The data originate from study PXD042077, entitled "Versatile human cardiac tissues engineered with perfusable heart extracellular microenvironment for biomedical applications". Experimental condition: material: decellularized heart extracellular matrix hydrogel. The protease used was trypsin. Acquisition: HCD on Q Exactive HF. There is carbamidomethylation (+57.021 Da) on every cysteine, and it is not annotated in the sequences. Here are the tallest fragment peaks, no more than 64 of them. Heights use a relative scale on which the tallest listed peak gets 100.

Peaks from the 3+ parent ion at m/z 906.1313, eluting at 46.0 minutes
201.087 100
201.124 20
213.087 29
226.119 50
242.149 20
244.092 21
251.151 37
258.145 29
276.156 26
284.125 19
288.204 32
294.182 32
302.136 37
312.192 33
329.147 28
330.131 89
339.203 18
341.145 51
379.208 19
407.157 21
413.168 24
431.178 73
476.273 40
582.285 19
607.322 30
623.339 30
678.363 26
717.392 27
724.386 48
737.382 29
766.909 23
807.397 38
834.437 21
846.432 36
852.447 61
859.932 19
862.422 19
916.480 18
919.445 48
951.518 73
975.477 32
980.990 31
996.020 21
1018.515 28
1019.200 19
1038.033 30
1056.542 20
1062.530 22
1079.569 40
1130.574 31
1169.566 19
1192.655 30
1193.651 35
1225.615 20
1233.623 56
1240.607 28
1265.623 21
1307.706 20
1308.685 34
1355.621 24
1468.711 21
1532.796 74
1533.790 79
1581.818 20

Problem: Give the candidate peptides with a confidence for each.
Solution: [+42.0106]-SAETPITLTNNPQDLQVQTFTVEK [near certain]

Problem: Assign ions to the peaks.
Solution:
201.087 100 b2
201.124 20 ?
213.087 29 ?
226.119 50 ?
242.149 20 ?
244.092 21 ?
251.151 37 ?
258.145 29 y2-18
276.156 26 y2
284.125 19 ?
288.204 32 ?
294.182 32 internal-TPI-18
302.136 37 a3
312.192 33 internal-TPI
329.147 28 ?
330.131 89 b3
339.203 18 ?
341.145 51 internal-PQD
379.208 19 ?
407.157 21 ?
413.168 24 b4-18
431.178 73 b4
476.273 40 y4
582.285 19 internal-PQDLQ
607.322 30 ?
623.339 30 y5
678.363 26 ?
717.392 27 ?
724.386 48 y6
737.382 29 ?
766.909 23 y13^2+
807.397 38 ?
834.437 21 y7-18
846.432 36 ?
852.447 61 y7
859.932 19 ?
862.422 19 ?
916.480 18 ?
919.445 48 ?
951.518 73 y8
975.477 32 ?
980.990 31 ?
996.020 21 ?
1018.515 28 ?
1019.200 19 ?
1038.033 30 ?
1056.542 20 ?
1062.530 22 ?
1079.569 40 y9
1130.574 31 ?
1169.566 19 ?
1192.655 30 y10
1193.651 35 y10 isotope
1225.615 20 ?
1233.623 56 ?
1240.607 28 ?
1265.623 21 ?
1307.706 20 y11
1308.685 34 ?
1355.621 24 ?
1468.711 21 ?
1532.796 74 y13
1533.790 79 y13 isotope
1581.818 20 ?